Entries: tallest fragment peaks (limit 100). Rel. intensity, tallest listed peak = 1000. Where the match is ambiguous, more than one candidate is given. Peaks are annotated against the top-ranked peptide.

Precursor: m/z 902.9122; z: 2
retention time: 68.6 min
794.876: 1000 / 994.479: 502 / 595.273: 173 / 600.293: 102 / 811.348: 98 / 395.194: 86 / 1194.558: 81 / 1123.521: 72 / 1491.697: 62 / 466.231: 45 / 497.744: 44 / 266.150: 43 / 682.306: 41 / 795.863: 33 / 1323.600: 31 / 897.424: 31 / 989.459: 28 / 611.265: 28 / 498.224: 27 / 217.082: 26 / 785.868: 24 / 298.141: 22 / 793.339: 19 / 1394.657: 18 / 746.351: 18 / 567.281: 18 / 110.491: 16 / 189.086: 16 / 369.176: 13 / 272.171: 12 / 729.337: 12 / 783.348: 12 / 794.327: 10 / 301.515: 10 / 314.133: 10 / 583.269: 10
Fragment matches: y15 2+ at 794.88, y9 at 994.48, int(PPAEAE) at 595.27, y5 at 600.29, b8 at 811.35, int(EPPA) at 395.19, y11 at 1194.56, y10 at 1123.52, y14 at 1491.70, int(PPAEA) at 466.23, y9 2+ at 497.74, int(PPA) at 266.15, b7 at 682.31, y12 at 1323.60, y8 at 897.42, b6 at 611.27, int(PAEAE) at 498.22, b2 at 217.08, y15-H2O 2+ at 785.87, int(PAE) at 298.14, b8-H2O at 793.34, y14 2+ at 746.35, a2 at 189.09, int(PAEA) at 369.18, y2 at 272.17, y6 at 729.34, y7-NH3 at 783.35, b3 at 314.13, y5-NH3 at 583.27
Proposed sequence: SEPPAEAEPPAEPC(+57.02)APR
Confidence in the match: 0.99
PTMs: carbamidomethylation on C14
Chemical formula: C76H117N21O28S
Monoisotopic mass: 1803.8098 Da
Share of listed intensity explained: 95%
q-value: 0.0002
From protein: Eukaryotic translation initiation factor 3 subunit B (EIF3B, A0A8V0ZC55)
Taxon: Gallus gallus
Observed mass: 1803.810 Da

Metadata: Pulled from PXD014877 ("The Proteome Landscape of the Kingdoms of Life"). Experimental condition: organism: Gallus gallus; fraction: high-pH fraction 7. Proteolysis: trypsin. Run on Q Exactive, fragmented with HCD.